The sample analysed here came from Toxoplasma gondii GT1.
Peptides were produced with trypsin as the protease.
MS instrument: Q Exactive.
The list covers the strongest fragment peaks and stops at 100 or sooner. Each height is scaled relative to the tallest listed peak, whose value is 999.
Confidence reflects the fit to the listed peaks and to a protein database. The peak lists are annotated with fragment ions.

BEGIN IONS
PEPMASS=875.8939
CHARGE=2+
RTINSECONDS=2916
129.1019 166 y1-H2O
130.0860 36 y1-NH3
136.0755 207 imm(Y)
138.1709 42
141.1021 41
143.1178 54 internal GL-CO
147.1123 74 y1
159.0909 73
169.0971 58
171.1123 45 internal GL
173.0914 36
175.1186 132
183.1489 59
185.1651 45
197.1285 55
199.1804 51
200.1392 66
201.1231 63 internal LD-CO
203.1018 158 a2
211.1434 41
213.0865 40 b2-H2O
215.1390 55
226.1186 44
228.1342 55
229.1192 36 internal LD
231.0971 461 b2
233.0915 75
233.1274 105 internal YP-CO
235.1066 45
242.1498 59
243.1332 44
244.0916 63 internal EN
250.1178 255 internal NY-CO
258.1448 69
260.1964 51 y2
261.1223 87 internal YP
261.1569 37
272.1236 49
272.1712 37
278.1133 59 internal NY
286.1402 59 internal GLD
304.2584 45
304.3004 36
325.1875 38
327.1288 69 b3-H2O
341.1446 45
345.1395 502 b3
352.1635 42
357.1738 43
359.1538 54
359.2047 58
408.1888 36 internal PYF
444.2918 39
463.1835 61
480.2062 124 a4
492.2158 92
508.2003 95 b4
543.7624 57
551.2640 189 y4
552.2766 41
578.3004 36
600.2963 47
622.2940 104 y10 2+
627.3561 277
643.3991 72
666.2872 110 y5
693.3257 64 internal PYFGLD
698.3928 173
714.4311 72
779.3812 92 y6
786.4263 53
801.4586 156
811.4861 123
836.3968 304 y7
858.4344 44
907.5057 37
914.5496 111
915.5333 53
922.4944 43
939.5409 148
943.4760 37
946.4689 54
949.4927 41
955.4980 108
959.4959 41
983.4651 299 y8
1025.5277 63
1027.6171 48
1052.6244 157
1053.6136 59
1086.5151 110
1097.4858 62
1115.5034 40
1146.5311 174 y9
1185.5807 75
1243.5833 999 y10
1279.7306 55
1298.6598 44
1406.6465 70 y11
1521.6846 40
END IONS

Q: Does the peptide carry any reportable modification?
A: Modified: yes (carbamidomethylation on C11).

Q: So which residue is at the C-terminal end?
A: Lysine, i.e. K.

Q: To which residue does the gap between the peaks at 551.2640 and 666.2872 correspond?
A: A residue mass of 115.0269, that of aspartate (D), matches the observed gap of 115.0232.

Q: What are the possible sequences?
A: TENYPYFGLDC(+57.02)MLK
Probability: 0.99